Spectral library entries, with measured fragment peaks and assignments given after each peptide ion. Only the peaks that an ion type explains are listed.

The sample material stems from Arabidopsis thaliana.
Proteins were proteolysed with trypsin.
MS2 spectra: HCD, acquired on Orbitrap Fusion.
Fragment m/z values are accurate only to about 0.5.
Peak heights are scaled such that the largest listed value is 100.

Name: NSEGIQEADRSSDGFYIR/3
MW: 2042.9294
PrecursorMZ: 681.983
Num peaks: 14
202.0 7 b2
288.2 29 y2
331.1 4 b3
388.2 5 b4
551.0 15 y9^2 or b10^2
644.0 21 y11^2
655.3 13 y5
656.3 7 y5 iso1
708.6 25 y12^2
772.6 43 y13^2
829.1 14 y14^2
857.7 100 y15^2
921.9 22 y16^2
965.5 6 y17^2
Match confidence: high